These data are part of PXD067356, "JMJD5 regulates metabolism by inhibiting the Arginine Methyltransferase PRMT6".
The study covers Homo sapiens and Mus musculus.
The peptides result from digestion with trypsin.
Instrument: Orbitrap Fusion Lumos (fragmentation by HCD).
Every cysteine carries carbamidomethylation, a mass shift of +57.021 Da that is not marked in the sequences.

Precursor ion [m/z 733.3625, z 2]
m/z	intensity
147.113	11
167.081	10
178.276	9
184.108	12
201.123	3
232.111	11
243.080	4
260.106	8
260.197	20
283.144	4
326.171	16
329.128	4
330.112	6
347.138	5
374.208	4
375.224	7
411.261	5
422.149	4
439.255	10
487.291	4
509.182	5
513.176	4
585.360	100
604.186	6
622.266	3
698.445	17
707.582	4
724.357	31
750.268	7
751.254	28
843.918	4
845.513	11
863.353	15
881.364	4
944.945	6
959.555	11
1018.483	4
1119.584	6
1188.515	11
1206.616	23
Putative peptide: QMSCNFIPLDIK
Est. probability: 0.99
Runners-up: none close
PTMs: only the fixed ones
Molecular formula: C64H104N16O19S2
Calculated monoisotopic mass: 1464.7105 Da
Cleavages seen: 9 of 11
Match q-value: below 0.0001
Protein's organism: Homo sapiens
Observed mass: 1464.710 Da
Order not fixed by the main ion series: Q1-M2, P8-L9
Interpreted peaks:
147.113	11	y1
167.081	10	?
178.276	9	?
184.108	12	?
201.123	3	?
232.111	11	a2
243.080	4	b2-NH3
260.106	8	b2
260.197	20	y2
283.144	4	?
326.171	16	internal PLD
329.128	4	b3-H2O
330.112	6	b3-NH3
347.138	5	b3
374.208	4	?
375.224	7	y3
411.261	5	?
422.149	4	internal CNF
439.255	10	internal IPLD
487.291	4	?
509.182	5	internal SCNF
513.176	4	?
585.360	100	y5
604.186	6	b5-NH3
622.266	3	?
698.445	17	y6
707.582	4	?
724.357	31	parent-H2O++
750.268	7	b6-H2O
751.254	28	b6-NH3
843.918	4	?
845.513	11	y7
863.353	15	b7-H2O
881.364	4	b7
944.945	6	?
959.555	11	y8
1018.483	4	?
1119.584	6	y9
1188.515	11	b10-H2O
1206.616	23	y10